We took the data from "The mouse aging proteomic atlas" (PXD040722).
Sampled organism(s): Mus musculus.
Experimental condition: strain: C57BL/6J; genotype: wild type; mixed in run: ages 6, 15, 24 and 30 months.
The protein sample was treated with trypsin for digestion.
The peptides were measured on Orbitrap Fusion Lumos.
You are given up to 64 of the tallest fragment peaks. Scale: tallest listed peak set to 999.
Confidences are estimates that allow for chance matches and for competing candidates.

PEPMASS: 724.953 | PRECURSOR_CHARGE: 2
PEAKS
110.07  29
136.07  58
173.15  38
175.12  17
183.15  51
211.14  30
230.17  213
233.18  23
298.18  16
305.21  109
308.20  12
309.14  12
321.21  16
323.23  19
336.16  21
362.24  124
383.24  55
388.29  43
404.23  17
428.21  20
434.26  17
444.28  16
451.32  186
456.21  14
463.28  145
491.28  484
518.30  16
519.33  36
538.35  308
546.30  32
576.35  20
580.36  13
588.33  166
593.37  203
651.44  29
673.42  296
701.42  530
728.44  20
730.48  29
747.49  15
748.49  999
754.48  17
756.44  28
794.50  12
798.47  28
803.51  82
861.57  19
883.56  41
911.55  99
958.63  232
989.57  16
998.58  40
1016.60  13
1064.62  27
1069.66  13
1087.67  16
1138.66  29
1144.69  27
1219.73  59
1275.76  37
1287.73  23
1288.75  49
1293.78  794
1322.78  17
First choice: [TMTpro]-GEPIPISK[TMTpro]
Chance of being right: 0.99
Mods: a TMTpro tag on the N-terminus and a TMTpro tag on K8; Elemental formula: C54[13C]14H115N11[15N]4O18; Intensity explained: 64%; Bond coverage: 7 of 7; Protein: Fumarylacetoacetase (Fah, P35505); Location: 213-220; Order not shown by the fragments: none
Annotation: {"451.32": "y1", "538.35": "y2", "651.44": "y3", "748.49": "y4", "861.57": "y5", "958.63": "y6", "1087.67": "y7", "362.24": "b1", "491.28": "b2", "588.33": "b3", "701.42": "b4", "798.47": "b5", "911.55": "b6", "998.58": "b7", "730.48": "y4-H2O", "1069.66": "y7-H2O", "463.28": "a2", "673.42": "a4", "883.56": "a6", "183.15": "internal PI-CO", "211.14": "internal PI", "298.18": "internal PIS", "308.20": "internal PIP", "305.21": "cleaved tag"}